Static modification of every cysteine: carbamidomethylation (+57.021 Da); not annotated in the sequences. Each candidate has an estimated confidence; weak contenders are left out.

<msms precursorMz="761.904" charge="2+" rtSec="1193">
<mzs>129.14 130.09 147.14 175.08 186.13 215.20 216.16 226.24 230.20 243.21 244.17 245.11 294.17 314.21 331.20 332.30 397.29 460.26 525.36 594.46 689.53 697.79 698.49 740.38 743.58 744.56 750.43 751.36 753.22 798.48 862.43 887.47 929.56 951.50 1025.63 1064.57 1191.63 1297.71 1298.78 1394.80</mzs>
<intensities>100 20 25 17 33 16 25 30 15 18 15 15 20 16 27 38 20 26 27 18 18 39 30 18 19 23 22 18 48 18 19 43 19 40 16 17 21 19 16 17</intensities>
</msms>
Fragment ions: y1 147.14; y3 332.30; y5 594.46; y7 750.43; y9 1025.63; y12 1297.71; y13 1394.80; y13 2+ 697.79; b2 226.24; b9 929.56; b11 1191.63; y1-H2O 129.14; y3-H2O 314.21; precursor-H2O 2+ 753.22; y12 iso1 1298.78
Interpretation: KPTGNFQGVFDGKK
ID confidence: very high
Theoretical neutral mass: 1521.7940 Da; Intensity explained: 44%; Bond coverage: 7 of 13; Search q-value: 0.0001; Neutral mass: 1521.793 Da; Residues the ladder does not order: T3-N5, F6-Q7, G8-V9, F10-D11, G12-K13

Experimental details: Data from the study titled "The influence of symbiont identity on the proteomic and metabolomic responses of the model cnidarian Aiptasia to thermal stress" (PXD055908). Taxon: Exaiptasia diaphana. The study asks how the identity of the dinoflagellate symbiont (native Breviolum minutum versus non-native Symbiodinium microadriaticum or Durusdinium trenchii) shapes the host proteome and metabolome response of the anemone Aiptasia to heat stress. Inoculated anemones were kept at control temperature or ramped to 32 °C, with 5 replicate jars per symbiont and temperature, and the host fraction was analysed. Sample conditions: material: host tissue fraction (symbionts removed). Enzyme: trypsin. Fragmentation: HCD; instrument: Orbitrap Fusion Lumos. Fragments were measured at unit resolution, so match them within 0.5 m/z.